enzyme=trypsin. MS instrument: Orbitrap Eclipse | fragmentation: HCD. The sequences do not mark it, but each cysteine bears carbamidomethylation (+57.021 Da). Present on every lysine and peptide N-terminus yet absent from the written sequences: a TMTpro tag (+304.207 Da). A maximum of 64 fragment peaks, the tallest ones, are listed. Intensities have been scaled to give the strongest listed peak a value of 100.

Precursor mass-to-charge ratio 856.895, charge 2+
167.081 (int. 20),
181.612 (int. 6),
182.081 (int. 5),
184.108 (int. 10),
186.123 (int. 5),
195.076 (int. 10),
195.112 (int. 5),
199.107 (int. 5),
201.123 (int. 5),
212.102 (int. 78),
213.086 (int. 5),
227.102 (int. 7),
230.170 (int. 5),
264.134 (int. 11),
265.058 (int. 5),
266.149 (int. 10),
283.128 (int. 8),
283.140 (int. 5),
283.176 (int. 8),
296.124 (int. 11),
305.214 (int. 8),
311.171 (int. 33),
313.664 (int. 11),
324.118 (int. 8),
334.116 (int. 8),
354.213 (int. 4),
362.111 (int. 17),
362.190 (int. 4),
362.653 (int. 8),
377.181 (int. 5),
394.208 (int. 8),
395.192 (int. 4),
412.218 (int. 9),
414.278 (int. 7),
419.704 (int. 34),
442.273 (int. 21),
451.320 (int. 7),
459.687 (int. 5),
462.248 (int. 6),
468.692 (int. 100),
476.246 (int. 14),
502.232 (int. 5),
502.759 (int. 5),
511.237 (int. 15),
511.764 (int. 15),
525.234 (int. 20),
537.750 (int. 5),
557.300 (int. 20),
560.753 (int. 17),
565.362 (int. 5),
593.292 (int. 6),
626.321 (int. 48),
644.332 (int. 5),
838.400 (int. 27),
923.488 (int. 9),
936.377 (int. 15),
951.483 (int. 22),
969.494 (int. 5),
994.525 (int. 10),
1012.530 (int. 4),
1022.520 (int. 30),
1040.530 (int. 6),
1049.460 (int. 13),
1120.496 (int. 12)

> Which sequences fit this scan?
- HDS(ph)PDLAPNVTY (prob. 99%)

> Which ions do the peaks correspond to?
182.081 = y1; 283.128 = y2; 283.140 = internal APN; 305.214 = cleaved tag; 311.171 = internal PNV; 412.218 = internal PNVT; 414.278 = a1; 442.273 = b1; 476.246 = b6-H3PO4++; 511.764 = b7-H3PO4++; 525.234 = b6++; 557.300 = b2; 560.753 = b7++; 593.292 = y5; 626.321 = b3-H3PO4; 838.400 = b5-H3PO4; 936.377 = b5; 951.483 = b6-H3PO4; 1022.520 = b7-H3PO4; 1049.460 = b6; 1120.496 = b7

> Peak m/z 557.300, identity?
The peak at m/z 557.300 is the ion b2, which here means the first 2 residues (HD), charge 1+.

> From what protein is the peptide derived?
BUD13 homolog (BUD13, Q9BRD0), residues 269 to 280.

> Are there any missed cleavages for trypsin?
None.